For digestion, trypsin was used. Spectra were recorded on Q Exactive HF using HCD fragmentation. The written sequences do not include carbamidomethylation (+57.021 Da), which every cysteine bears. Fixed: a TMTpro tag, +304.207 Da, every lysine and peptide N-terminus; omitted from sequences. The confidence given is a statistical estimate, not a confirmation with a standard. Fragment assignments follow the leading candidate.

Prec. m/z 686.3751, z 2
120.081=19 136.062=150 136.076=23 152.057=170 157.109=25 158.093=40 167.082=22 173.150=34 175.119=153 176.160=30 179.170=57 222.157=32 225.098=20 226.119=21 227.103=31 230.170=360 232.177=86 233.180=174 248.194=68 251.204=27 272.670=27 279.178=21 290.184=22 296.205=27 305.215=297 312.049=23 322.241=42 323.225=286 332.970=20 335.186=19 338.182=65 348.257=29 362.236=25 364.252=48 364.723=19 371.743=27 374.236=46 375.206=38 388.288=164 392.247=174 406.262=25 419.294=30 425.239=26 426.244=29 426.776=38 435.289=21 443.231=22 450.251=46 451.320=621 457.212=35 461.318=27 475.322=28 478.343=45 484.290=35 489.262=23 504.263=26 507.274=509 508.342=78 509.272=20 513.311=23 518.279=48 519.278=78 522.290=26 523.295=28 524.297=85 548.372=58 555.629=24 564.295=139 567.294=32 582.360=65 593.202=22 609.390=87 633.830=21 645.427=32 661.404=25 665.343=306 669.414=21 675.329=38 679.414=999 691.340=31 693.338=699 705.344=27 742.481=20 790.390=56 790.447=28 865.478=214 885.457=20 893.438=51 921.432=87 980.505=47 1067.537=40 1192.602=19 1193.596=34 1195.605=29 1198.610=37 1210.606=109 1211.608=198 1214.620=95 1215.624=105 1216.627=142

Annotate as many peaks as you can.
- y1 +K, 451.32
- y2 +M, 582.36
- y3 +P, 679.41
- y5 +GE, 865.48
- y6 +D, 980.51
- b1 +S, 392.25
- b2 +D, 507.27
- b3 +G, 564.30
- b4 +E, 693.34
- b5 +P, 790.39
- b6 +M, 921.43
- y3-H2O, 661.40
- y4-H2O, 790.45
- b2-H2O, 489.26
- b4-H2O, 675.33
- a1, 364.25
- a4, 665.34
- a6, 893.44
- internal-EP, 227.10
- whole tag, 305.22

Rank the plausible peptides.
SDGEPMK
Assignment confidence: 0.99

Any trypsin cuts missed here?
Zero.

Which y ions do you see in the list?
y1, y2, y3, y5 and y6.

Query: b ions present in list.
b1, b2, b3, b4, b5 and b6.